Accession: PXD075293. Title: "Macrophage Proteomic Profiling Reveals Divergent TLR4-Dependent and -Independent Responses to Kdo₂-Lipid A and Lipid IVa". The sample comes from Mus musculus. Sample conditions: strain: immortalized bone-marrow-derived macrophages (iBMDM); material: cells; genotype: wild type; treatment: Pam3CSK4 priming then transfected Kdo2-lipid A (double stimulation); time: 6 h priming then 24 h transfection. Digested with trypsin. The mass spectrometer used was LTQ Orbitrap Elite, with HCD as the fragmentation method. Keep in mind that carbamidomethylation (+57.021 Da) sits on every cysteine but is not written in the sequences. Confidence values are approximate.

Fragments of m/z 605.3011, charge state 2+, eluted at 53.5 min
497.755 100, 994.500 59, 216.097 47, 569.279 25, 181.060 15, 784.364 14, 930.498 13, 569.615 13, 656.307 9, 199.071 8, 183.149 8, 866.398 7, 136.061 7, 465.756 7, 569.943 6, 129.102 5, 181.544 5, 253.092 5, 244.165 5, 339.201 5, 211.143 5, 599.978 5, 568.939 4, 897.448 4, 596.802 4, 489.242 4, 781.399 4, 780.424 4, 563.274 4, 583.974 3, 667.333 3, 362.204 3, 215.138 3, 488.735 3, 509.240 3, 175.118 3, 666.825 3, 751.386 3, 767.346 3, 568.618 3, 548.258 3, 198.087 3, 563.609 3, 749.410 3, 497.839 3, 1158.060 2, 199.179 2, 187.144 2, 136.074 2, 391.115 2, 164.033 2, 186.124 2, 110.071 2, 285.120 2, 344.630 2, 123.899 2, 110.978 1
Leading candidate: SQPLQFM[+15.9949]QSK
Chance of being right: 99%
Modifications: oxidation on M7 | Monoisotopic mass: 1208.5860 Da | Mass error: +1.4 ppm | Backbone bonds with an ion: 6 of 9 | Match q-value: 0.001 | Protein's organism: Mus musculus | Neutral mass: 1208.588 Da | Order not fixed by the main ion series: S1-Q2, Q8-K10
Peak identities:
| m/z | ion |
|---|---|
| 497.755 | y8^2+ |
| 994.500 | y8 |
| 216.097 | b2 |
| 784.364 | y6 |
| 930.498 | y8-CH4SO |
| 656.307 | y5 |
| 199.071 | b2-NH3 |
| 183.149 | int(PL-CO) |
| 465.756 | y8-CH4SO^2+ |
| 129.102 | y1-H2O |
| 339.201 | int(QPL) |
| 211.143 | int(PL) |
| 897.448 | y7 |
| 489.242 | y8-NH3^2+ |
| 362.204 | y3 |
| 509.240 | y4 |
| 198.087 | b2-H2O |